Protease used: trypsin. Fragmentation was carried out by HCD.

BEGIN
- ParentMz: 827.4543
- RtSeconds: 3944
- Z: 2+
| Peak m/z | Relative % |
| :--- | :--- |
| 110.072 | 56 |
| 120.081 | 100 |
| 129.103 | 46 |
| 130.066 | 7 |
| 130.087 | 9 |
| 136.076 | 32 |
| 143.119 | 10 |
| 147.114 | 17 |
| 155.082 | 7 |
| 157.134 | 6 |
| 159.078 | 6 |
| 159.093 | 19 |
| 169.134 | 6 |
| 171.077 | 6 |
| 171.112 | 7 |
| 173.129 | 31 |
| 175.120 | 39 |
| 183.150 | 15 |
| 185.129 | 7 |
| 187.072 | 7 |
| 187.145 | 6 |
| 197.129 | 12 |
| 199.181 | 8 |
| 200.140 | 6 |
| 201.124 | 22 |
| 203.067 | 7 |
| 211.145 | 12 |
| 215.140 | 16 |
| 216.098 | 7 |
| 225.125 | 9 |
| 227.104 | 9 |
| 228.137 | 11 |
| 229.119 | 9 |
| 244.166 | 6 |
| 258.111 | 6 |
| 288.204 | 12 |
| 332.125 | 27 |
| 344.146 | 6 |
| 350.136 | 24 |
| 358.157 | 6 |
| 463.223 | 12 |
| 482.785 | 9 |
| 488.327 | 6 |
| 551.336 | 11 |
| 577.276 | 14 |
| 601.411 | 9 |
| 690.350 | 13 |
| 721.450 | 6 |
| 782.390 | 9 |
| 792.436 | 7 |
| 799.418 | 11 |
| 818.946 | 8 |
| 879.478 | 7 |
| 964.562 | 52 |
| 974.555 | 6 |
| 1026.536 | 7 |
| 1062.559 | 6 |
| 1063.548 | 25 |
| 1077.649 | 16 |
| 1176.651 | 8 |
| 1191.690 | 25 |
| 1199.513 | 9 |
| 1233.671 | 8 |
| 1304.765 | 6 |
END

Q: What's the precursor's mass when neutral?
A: 1652.894 Da. Working: subtract the proton mass 1.00728 from the m/z, then multiply by 2.

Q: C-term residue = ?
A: R = arginine.

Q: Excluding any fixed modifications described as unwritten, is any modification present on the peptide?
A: No, none to report.

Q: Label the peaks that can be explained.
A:
175.120	y1 +R
288.204	y2 +L
488.327	y4 +SL
601.411	y5 +I
964.562	y8 +HPE
482.785	y8++
1077.649	y9 +L
1191.690	y10 +N
1304.765	y11 +L
203.067	b2 +DS
350.136	b3 +F
463.223	b4 +L
690.350	b6 +NL
332.125	b3-H2O
818.946	p-NH3++
173.129	int IS-CO
200.140	int LN-CO
201.124	int IS
227.104	int PE
228.137	int LN
110.072	immonium H
120.081	immonium F

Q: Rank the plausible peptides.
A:
#1 DSFLNLHPEISLLR, 99%

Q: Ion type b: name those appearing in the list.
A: b2, b3, b4 and b6.

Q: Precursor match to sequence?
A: Since the calculated m/z is 827.4516, the error works out to +3.3 ppm.

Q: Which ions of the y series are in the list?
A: y1, y2, y4, y5, y8, y9, y10 and y11.

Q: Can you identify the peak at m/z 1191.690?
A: The ion at m/z 1191.690 is y10, corresponding to the last 10 residues (NLHPEISLLR), charge 1+.